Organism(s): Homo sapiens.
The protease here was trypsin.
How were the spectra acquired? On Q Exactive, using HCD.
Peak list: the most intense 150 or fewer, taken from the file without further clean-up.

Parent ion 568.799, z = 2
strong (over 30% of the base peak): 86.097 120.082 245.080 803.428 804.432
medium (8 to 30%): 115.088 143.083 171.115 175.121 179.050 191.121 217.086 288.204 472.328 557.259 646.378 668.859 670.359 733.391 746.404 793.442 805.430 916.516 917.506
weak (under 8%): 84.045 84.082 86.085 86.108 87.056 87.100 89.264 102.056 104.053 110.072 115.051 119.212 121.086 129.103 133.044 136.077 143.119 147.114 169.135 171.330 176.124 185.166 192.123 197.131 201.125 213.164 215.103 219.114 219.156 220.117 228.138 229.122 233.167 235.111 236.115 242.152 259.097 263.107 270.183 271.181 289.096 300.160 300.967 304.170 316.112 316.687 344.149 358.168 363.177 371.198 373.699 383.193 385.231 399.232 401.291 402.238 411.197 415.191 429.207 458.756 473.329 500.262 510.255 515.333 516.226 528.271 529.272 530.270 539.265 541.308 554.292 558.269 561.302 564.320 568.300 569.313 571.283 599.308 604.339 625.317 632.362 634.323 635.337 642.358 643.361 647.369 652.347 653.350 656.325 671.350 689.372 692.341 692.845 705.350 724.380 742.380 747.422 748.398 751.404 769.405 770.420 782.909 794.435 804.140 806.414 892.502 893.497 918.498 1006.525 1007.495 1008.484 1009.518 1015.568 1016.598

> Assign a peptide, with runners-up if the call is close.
{"DEVFMINLR": "firm"}

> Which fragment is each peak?
immonium E-H2O: 84.045
immonium L/I: 86.097
immonium N: 87.056
immonium L/I+i: 87.100
immonium E: 102.056
immonium M: 104.053
immonium F: 120.082
immonium F+i: 121.086
y1: 175.121
y1+i: 176.124
a2: 217.086
b2: 245.080
y2-NH3: 271.181
y2: 288.204
b3: 344.149
y3: 402.238
y4: 515.333
y5: 646.378
y6: 793.442
y7: 892.502
y7+i: 893.497

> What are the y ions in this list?
y1, y2, y3, y4, y5, y6 and y7.

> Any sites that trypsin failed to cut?
Missed sites: 0.

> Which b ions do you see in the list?
b2 and b3.

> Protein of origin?
Procollagen galactosyltransferase 1 (COLGALT1, Q8NBJ5), residues 341 to 349.